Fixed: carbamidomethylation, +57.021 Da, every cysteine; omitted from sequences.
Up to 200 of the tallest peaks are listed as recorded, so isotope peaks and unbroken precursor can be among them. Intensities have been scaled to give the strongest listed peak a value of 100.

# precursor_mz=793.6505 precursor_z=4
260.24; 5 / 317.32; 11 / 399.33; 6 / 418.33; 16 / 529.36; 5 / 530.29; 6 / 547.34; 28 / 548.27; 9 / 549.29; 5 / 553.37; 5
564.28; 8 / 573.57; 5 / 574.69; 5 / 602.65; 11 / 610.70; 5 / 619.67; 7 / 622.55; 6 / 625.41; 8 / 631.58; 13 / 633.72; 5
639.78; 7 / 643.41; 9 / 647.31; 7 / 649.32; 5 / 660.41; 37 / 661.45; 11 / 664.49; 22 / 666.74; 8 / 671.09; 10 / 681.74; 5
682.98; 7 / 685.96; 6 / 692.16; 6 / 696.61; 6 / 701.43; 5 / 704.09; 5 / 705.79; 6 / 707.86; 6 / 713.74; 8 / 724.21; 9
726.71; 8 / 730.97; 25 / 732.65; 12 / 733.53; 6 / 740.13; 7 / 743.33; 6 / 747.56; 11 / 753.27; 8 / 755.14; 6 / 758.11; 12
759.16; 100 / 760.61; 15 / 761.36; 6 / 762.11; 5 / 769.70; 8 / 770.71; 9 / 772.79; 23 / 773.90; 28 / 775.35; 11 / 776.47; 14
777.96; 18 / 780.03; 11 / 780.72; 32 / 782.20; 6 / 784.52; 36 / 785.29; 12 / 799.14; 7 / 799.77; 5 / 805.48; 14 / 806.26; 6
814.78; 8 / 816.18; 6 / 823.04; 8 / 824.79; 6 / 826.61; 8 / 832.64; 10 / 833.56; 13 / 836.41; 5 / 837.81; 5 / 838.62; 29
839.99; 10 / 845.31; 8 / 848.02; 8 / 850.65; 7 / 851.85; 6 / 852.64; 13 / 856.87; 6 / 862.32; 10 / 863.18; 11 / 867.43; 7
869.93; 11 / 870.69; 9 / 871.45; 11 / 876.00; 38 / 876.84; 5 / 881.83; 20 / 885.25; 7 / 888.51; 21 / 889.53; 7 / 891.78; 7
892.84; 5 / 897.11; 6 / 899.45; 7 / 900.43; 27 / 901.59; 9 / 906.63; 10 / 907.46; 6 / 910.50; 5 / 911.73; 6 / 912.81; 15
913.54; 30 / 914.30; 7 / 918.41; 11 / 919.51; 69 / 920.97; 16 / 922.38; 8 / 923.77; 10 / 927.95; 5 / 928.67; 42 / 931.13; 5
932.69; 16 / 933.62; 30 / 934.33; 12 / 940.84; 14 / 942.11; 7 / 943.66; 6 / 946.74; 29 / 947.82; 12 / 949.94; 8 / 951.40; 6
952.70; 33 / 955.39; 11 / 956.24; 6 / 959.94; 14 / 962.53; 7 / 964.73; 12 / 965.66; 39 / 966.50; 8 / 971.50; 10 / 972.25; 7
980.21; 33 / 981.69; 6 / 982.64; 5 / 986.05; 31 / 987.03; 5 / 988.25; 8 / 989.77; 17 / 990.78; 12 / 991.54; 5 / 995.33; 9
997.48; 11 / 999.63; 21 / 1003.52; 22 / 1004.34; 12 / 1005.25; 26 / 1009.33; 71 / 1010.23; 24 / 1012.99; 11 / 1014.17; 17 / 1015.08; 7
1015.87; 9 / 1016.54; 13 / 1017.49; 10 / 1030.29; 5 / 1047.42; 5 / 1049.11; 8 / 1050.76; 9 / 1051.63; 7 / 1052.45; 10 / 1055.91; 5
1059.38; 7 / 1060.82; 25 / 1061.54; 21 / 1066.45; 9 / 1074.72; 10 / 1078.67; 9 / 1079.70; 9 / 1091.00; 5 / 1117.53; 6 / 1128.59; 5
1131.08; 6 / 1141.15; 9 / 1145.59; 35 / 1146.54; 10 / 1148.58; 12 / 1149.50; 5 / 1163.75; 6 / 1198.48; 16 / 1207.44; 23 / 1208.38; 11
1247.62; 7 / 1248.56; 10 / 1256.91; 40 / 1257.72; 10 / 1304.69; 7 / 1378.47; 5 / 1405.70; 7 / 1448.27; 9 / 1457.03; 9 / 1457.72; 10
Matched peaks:
260.24 → y(2) +IK
317.32 → y(3) +G
418.33 → y(4) +T
547.34 → y(5) +E
660.41 → y(6) +L
759.16 → y(7) +V
888.51 → y(8) +E
1016.54 → y(9) +Q
1145.59 → y(10) +E
928.67 → y(16)^2+
986.05 → y(27)^3+
1148.58 → b(11)
732.65 → b(14)^2+ +PAF
920.97 → b(17)^2+ +TEM[Oxidation]
964.73 → b(18)^2+ +S
1014.17 → b(19)^2+ +V
1078.67 → b(20)^2+ +E
1256.91 → b(23)^2+ +QEV
1457.03 → b(27)^2+
919.51 → y(25)^3+ or y(16)-H2O^2+
548.27 → y(5) isotope
661.45 → y(6) isotope
889.53 → y(8) isotope
1017.49 → y(9) isotope
1146.54 → y(10) isotope
1149.50 → b(11) isotope
Candidate: TDTVLPIHAEAPAFTEM[Oxidation]SVEQEVLETGIK
Assignment confidence: 99%
Not ruled out: none
Molecular formula: C139H223N33O49S
Calculated monoisotopic mass: 3170.5693 Da
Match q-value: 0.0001
Observed mass: 3170.573 Da
Stretches of unproven order: T1-D2, T3-A11, P12-A13, T15-M17, I28-K29

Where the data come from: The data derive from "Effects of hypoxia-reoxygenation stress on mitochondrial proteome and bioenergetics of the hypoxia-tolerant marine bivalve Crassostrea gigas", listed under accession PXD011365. The sample was sourced from Magallana gigas. Proteins were cut into peptides with trypsin. Fragments were measured at unit resolution, so match them within 0.5 m/z.